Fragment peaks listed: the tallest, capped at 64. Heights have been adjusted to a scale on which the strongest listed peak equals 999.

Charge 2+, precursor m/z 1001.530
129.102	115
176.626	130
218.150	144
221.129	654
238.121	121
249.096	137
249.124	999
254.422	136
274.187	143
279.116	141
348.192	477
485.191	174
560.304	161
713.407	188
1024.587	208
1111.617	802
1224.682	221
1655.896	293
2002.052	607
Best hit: TFVETAEISHTIINDLAK (fairly high, 90%)
Formula: C89H144N22O30; Calculated monoisotopic mass: 2001.0419 Da; Bond coverage: 6 of 17; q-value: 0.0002
Assigned peaks:
ion	m/z
y_2	218.150
y_5	560.304
y_9	1024.587
y_10	1111.617
b_2	249.124
b_3	348.192
y_1-H2O	129.102
a_2	221.129
precursor	2002.052

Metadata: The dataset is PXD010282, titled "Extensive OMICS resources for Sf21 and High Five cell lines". The study's record names Spodoptera frugiperda and Trichoplusia ni. Sample details: strain: High Five; material: cells; extract: tryptic peptides, high pH reversed-phase prefractionated; method: MaxQuant Andromeda peak list, HCD FTMS. The proteins underwent trypsin digestion. Where isotope peaks gave a fragment's charge, it was converted to its singly charged m/z.